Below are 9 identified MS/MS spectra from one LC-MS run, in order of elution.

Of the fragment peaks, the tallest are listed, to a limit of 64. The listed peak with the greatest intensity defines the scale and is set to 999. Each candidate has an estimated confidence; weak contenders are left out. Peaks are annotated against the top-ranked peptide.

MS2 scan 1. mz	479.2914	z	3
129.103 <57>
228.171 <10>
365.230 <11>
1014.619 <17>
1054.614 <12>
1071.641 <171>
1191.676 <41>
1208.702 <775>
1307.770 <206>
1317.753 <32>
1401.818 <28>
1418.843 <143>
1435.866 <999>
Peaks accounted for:
m/z 1014.619: y10
m/z 1071.641: y11 +G
m/z 1208.702: y12 +H
m/z 1307.770: y13 +V
m/z 228.171: b2 +KV
m/z 365.230: b3 +H
m/z 1054.614: y11-NH3
m/z 1191.676: y12-NH3
m/z 1435.866: precursor
Possible peptides:
1. KVHGSLARAGKVRG [90%]

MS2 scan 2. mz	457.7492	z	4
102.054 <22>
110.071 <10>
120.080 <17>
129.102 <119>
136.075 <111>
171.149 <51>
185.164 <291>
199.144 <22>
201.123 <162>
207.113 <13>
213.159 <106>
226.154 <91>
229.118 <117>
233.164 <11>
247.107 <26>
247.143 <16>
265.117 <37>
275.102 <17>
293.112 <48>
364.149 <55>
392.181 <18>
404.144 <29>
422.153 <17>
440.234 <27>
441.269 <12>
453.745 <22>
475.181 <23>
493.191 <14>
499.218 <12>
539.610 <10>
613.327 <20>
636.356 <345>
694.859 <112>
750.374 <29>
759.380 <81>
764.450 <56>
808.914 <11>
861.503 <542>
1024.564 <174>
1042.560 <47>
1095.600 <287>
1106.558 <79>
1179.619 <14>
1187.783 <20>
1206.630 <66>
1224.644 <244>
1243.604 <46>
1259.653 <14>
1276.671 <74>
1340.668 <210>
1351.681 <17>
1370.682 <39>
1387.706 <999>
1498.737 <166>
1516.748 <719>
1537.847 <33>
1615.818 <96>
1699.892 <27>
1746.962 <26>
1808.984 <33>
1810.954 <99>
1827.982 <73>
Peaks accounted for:
m/z 440.234: y3 +HRQ
m/z 636.356: y5 +PV
m/z 764.450: y6 +K
m/z 861.503: y7 +P
m/z 1024.564: y8 +Y
m/z 1095.600: y9 +A
m/z 1224.644: y10 +E
m/z 1387.706: y11 +Y
m/z 1516.748: y12 +E
m/z 1615.818: y13 +V
m/z 213.159: b2 +LV
m/z 441.269: b4 +VE
m/z 1206.630: y10-H2O
m/z 1370.682: y11-NH3
m/z 1498.737: y12-H2O
m/z 185.164: a2
m/z 171.149: int VV-CO
m/z 199.144: int VV
m/z 201.123: int VE-CO
m/z 226.154: int PK
m/z 229.118: int VE
m/z 265.117: int EY-CO
m/z 275.102: int EY-H2O
m/z 293.112: int EY
m/z 364.149: int YEA
m/z 392.181: int VEY
m/z 404.144: int EYE-H2O
m/z 422.153: int EYE
m/z 493.191: int EYEA
m/z 102.054: immonium E
m/z 110.071: immonium H
m/z 136.075: immonium Y
Possible peptides:
1. LVVEYEAYPKPVHRQ [99%]

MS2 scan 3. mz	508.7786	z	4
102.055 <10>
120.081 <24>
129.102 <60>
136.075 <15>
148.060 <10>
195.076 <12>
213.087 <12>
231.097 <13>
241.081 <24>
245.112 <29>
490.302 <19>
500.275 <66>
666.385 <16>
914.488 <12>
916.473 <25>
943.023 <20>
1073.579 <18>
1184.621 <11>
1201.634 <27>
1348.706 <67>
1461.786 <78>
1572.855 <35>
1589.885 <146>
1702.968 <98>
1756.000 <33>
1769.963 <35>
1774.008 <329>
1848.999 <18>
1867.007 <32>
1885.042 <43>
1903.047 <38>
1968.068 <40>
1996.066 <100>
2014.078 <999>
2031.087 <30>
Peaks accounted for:
m/z 148.060: y1 +E
m/z 245.112: y2 +P
m/z 1073.579: y9
m/z 1201.634: y10 +Q
m/z 1348.706: y11 +F
m/z 1461.786: y12 +I
m/z 1589.885: y13 +K
m/z 1702.968: y14 +L
m/z 1774.008: y15 +A
m/z 1903.047: y16 +E
m/z 1572.855: b13
m/z 1885.042: b16 +KSP
m/z 943.023: b16^2+
m/z 1184.621: y10-NH3
m/z 1756.000: y15-H2O
m/z 241.081: b2-H2O
m/z 666.385: b6-H2O
m/z 1769.963: b15-H2O
m/z 102.055: a1
m/z 231.097: a2
m/z 120.081: immonium F
Possible peptides:
1. EEALKIFQKIKDEKSPE [99%]

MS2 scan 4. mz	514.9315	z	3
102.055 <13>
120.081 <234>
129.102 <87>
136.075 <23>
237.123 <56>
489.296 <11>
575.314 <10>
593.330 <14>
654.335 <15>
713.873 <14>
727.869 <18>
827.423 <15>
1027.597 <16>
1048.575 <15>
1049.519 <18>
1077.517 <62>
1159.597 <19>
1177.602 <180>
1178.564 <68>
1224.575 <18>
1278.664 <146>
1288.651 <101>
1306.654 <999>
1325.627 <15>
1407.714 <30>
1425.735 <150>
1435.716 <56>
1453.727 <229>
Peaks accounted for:
m/z 237.123: y2 +FA
m/z 593.330: b5
m/z 1048.575: b9
m/z 1177.602: b10 +E
m/z 1306.654: b11 +E
m/z 1453.727: b12 +F
m/z 575.314: b5-H2O
m/z 1159.597: b10-H2O
m/z 1288.651: b11-H2O
m/z 1435.716: b12-H2O
m/z 1278.664: a11
m/z 1425.735: a12
m/z 102.055: immonium E
m/z 120.081: immonium F
m/z 136.075: immonium Y
Possible peptides:
1. KTSYLLREGEEFA [90%]

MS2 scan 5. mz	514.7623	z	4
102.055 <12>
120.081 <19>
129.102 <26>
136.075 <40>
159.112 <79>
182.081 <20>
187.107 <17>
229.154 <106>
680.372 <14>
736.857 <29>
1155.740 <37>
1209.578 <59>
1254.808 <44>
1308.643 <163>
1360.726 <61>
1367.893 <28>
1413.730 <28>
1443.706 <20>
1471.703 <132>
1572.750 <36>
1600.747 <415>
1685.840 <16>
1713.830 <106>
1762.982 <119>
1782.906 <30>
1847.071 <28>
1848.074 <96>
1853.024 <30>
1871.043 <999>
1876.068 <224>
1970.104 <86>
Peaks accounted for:
m/z 229.154: y2 +PL
m/z 1209.578: b10
m/z 1308.643: b11 +V
m/z 1471.703: b12 +Y
m/z 1600.747: b13 +E
m/z 1713.830: b14 +L
m/z 1443.706: a12
m/z 1572.750: a13
m/z 1685.840: a14
m/z 102.055: immonium E
m/z 136.075: immonium Y
Possible peptides:
1. REGALHREEMVYELNPL [90%]

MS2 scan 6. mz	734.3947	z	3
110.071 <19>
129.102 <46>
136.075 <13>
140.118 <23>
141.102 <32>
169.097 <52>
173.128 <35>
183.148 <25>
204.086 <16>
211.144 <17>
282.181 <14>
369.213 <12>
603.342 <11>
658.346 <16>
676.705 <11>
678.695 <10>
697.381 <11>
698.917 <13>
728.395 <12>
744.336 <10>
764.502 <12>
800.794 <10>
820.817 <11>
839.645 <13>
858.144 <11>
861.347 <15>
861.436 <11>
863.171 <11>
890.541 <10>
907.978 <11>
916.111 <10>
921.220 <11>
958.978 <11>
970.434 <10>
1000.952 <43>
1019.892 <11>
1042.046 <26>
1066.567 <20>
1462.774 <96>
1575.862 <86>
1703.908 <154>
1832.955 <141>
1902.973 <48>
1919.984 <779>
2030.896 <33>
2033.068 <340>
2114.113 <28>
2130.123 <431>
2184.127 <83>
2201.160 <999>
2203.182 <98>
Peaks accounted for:
m/z 603.342: y10^2+
m/z 1462.774: y12 +QE
m/z 1575.862: y13 +I
m/z 1703.908: y14 +Q
m/z 1832.955: y15 +E
m/z 1919.984: y16 +S
m/z 2033.068: y17 +I
m/z 2130.123: y18 +P
m/z 169.097: b2 +AP
m/z 282.181: b3 +I
m/z 369.213: b4 +S
m/z 907.978: y15-H2O^2+
m/z 1902.973: y16-NH3
m/z 141.102: a2
m/z 728.395: precursor-H2O^3+
m/z 2201.160: precursor
m/z 183.148: int PI-CO
m/z 211.144: int PI
Possible peptides:
1. APISEQIQEVVTFREKNRG [90%]

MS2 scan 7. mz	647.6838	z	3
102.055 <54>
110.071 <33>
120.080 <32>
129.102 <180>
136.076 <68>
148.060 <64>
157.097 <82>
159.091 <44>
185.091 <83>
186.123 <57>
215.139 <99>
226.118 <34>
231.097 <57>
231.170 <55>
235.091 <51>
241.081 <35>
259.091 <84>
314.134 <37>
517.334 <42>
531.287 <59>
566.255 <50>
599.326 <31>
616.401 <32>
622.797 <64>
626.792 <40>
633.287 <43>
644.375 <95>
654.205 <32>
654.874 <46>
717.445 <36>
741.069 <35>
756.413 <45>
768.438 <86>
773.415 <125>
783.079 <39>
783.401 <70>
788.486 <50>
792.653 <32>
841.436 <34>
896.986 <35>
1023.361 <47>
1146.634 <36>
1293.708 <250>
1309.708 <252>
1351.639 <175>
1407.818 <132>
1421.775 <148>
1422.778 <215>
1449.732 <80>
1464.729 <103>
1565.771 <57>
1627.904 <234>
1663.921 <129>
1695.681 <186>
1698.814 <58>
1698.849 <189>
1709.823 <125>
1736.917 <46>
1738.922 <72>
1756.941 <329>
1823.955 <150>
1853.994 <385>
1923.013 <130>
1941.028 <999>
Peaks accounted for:
m/z 231.170: y2 +LV
m/z 517.334: y5 +TGK
m/z 616.401: y6 +V
m/z 717.445: y7 +T
m/z 788.486: y8 +A
m/z 654.874: y13^2+
m/z 1407.818: y14 +V
m/z 1627.904: y16 +GY
m/z 1756.941: y17 +E
m/z 1853.994: y18 +P
m/z 185.091: b2 +SP
m/z 314.134: b3 +E
m/z 633.287: b6 +GYV
m/z 1823.955: b18
m/z 1738.922: y17-H2O
m/z 157.097: a2
m/z 1941.028: precursor
m/z 102.055: immonium E
m/z 136.076: immonium Y
Possible peptides:
1. SPEGYVAYSKAATVTGKLV [99%]

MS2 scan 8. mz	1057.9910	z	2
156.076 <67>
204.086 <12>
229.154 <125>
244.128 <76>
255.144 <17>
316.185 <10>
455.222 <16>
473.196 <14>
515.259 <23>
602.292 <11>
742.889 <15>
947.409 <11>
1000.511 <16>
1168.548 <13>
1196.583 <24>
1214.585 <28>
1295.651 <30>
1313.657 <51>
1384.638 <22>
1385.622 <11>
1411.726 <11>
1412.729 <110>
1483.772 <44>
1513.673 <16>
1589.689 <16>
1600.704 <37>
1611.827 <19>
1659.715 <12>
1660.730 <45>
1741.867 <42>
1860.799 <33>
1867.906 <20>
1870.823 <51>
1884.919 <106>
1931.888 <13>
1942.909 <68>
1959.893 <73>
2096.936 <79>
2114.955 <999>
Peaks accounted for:
m/z 156.076: y1 +H
m/z 255.144: y2 +V
m/z 515.259: y4 +PY
m/z 602.292: y5 +S
m/z 947.409: y8 +TDE
m/z 1942.909: y16
m/z 1168.548: b10
m/z 1384.638: b12 +TD
m/z 1513.673: b13 +E
m/z 1600.704: b14 +S
m/z 1959.893: b17 +PYV
m/z 1931.888: a17
m/z 2114.955: precursor
Possible peptides:
1. GDSSIRYFEITDESPYVH [90%]

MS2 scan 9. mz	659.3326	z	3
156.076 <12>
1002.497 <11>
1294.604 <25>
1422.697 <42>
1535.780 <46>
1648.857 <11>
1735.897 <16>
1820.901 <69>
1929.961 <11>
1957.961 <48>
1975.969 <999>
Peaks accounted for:
m/z 156.076: y1 +H
m/z 1002.497: y8
m/z 1294.604: y10 +YE
m/z 1422.697: y11 +K
m/z 1535.780: y12 +I
m/z 1735.897: y14 +SI
m/z 1648.857: b13
m/z 1820.901: b15 +GD
m/z 1975.969: precursor
Possible peptides:
1. (pyro)-QESIIKYELLYREGDH [90%]

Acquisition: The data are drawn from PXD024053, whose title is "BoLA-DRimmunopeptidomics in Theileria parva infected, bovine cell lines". Sample organism: Bos taurus. Note that the peptides were measured with no protease digestion.